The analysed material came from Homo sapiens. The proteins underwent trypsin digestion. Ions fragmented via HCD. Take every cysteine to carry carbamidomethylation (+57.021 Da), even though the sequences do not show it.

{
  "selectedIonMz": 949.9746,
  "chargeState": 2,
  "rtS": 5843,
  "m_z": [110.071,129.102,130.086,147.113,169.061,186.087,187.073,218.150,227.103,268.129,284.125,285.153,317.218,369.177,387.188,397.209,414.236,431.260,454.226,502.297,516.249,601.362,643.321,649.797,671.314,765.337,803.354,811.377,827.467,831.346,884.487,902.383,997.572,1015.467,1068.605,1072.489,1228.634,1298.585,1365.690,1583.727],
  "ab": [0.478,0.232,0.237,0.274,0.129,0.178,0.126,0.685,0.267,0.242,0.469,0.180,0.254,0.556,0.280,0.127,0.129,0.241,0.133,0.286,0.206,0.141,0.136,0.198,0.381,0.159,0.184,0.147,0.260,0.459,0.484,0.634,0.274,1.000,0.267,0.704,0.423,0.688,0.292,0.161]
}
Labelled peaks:
m/z 147.113: y1 +K
m/z 218.150: y2 +A
m/z 317.218: y3 +V
m/z 431.260: y4 +N
m/z 502.297: y5 +A
m/z 601.362: y6 +V
m/z 827.467: y8 +PE
m/z 884.487: y9 +G
m/z 997.572: y10 +L
m/z 1068.605: y11 +A
m/z 1228.634: y12 +C
m/z 1365.690: y13 +H
m/z 187.073: b2 +(+42.01)-GS
m/z 387.188: b4 +VT
m/z 671.314: b6 +FH
m/z 831.346: b7 +C
m/z 902.383: b8 +A
m/z 1015.467: b9 +L
m/z 1072.489: b10 +G
m/z 1298.585: b12 +PE
m/z 649.797: b12++
m/z 129.102: y1-H2O
m/z 130.086: y1-NH3
m/z 414.236: y4-NH3
m/z 169.061: b2-H2O
m/z 268.129: b3-H2O
m/z 369.177: b4-H2O
m/z 516.249: b5-H2O
m/z 643.321: a6
m/z 803.354: a7
m/z 186.087: AN internal
m/z 227.103: PE internal
m/z 284.125: GPE internal
m/z 285.153: VAN internal
m/z 397.209: LGPE internal
m/z 110.071: imm. H
Shortlist:
1. (+42.01)-GSVTFHCALGPEVANVAK: 99%
Modified residues: acetylation on the N-terminus
Theoretical neutral mass: 1897.9356 Da
Mass error: -0.5 ppm
Bonds covered: 14 of 17
Source protein: Polymeric immunoglobulin receptor (PIGR, P01833)
Location: 251-268
Observed mass: 1897.935 Da